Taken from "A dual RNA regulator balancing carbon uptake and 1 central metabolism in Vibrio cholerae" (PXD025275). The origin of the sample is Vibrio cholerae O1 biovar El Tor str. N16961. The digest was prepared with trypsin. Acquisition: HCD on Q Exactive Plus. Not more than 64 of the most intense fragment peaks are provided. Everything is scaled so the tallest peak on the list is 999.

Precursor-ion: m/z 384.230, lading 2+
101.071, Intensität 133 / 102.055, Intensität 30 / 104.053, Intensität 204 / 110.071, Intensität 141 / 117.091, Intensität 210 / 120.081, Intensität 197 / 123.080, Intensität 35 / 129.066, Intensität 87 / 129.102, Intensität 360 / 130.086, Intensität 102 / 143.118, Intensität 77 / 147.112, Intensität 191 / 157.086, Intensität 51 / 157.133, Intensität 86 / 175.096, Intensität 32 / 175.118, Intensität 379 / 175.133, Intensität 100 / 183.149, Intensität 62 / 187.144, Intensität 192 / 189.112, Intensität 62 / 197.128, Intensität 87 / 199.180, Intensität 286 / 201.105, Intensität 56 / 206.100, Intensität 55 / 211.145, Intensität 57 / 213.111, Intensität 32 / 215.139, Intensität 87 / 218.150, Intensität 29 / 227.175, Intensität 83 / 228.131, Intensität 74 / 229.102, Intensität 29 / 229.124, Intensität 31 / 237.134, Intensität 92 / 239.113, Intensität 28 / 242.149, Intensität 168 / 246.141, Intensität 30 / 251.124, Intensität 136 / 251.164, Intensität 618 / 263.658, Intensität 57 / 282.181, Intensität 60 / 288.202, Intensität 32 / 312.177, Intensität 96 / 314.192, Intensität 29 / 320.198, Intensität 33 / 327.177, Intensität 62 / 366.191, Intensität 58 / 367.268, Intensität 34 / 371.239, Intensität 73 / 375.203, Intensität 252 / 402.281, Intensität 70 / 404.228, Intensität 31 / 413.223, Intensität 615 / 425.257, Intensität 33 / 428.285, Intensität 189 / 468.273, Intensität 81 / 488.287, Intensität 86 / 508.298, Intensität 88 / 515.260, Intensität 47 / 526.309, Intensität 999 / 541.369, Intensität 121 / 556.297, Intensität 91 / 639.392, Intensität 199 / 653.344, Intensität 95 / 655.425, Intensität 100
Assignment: GAILTHR (0.98)
PTMs: none
Chemical formula: C33H58N12O9
Theoretical neutral mass: 766.4450 Da
Matched intensity: 36%
Bond coverage: 5 of 6
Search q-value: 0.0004
Protein's organism: Vibrio cholerae
Order not shown by the fragments: G1-A2
Annotation: 101.07: a2, 110.07: imm. H, 129.07: b2, 175.12: y1, 242.15: b3, 263.66: y4^2, 312.18: y2, 320.20: y5^2, 413.22: y3, 508.30: y4-H2O, 526.31: y4, 639.39: y5